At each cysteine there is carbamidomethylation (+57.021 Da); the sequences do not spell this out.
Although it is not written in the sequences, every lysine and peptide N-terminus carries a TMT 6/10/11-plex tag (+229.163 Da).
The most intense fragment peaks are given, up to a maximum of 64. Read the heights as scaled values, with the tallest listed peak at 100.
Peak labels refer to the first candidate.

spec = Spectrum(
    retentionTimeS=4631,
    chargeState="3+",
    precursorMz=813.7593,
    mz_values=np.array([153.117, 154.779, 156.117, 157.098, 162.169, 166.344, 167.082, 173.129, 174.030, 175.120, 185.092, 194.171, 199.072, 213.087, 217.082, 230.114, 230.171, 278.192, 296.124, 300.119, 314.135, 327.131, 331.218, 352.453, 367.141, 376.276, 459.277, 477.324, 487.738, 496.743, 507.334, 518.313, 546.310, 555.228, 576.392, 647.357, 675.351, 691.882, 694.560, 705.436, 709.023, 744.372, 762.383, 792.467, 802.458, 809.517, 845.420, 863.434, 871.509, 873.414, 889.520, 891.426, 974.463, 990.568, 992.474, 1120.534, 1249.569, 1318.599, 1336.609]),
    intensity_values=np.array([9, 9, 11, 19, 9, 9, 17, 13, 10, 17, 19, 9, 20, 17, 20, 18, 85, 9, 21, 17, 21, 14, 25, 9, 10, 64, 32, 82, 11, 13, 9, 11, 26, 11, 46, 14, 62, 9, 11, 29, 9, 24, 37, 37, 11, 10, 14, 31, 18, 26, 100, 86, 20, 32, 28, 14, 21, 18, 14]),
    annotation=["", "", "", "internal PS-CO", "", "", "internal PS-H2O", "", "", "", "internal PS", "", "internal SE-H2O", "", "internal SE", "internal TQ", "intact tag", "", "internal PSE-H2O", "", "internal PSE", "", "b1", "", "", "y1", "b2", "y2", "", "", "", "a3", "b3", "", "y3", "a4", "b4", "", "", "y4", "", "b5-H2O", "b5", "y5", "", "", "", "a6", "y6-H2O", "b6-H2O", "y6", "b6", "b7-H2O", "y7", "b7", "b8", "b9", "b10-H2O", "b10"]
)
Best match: TQSESETQESLTPSEVTK
Match probability: 99%
Theoretical neutral mass: 2438.2430 Da
Precursor error: +5.4 ppm
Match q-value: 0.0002
Protein: Ankyrin-2 (Ank2, Q8C8R3)
Position in protein: 2322-2339
Protein's organism: Mus musculus
Observed mass: 2438.256 Da

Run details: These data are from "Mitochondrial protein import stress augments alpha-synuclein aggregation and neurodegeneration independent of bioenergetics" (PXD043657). The origin of the sample is Mus musculus. The enzyme used for digestion was trypsin. The instrument in this experiment was Orbitrap Fusion Lumos.